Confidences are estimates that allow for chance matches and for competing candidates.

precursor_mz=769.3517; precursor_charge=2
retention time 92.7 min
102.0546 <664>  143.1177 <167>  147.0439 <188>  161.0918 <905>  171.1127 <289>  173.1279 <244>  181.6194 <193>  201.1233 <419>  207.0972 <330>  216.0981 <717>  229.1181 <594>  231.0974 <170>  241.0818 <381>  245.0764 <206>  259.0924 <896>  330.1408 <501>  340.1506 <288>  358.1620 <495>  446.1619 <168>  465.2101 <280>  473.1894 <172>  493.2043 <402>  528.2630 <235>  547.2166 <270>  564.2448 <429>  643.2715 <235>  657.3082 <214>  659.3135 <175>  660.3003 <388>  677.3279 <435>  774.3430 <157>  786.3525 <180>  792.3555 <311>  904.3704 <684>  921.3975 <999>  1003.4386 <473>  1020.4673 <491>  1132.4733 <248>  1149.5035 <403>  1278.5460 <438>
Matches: {"TNNYALDEVEEVAA": 0.99}
Formula: C65H100N16O27
Intensity explained: 87%
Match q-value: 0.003
Observed mass: 1536.689 Da
Peaks accounted for: 102.0546 imm. E, 143.1177 int VA-CO, 161.0918 y2, 171.1127 int VA, 201.1233 int LD-CO, 216.0981 b2, 229.1181 int LD, 231.0974 int EE-CO, 241.0818 int EE-H2O, 245.0764 int DE, 259.0924 int EE, 330.1408 b3, 340.1506 int LDE-H2O, 358.1620 int LDE, 465.2101 a4, 473.1894 int DEVE, 493.2043 b4, 547.2166 b5-NH3, 564.2448 b5, 659.3135 b6-H2O, 660.3003 b6-NH3, 677.3279 b6, 774.3430 b7-H2O, 792.3555 b7, 904.3704 b8-NH3, 921.3975 b8, 1003.4386 b9-NH3, 1020.4673 b9, 1132.4733 b10-NH3, 1149.5035 b10, 1278.5460 b11

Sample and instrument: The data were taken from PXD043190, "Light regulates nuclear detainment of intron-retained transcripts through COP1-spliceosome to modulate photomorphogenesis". The sample is from Arabidopsis thaliana. The study asks how light and the E3 ligase COP1 control intron retention and nuclear detainment of intron-retained transcripts through the spliceosome during Arabidopsis seedling photomorphogenesis. For this proteomics part, tagged dominant cop1-6 suppressor proteins (DCS1–DCS6) were immunoprecipitated from overexpression lines, and co-purified proteins were identified to define the DCS interactomes and their links to the spliceosome. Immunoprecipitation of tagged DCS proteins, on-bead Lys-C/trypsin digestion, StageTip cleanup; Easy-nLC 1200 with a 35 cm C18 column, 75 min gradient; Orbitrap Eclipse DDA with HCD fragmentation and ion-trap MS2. Sample conditions: genotype: DCS1 overexpression (YFP tag); treatment: immunoprecipitation bait DCS1 (YFP tag). The digestion used trypsin. Which fragmentation method? HCD.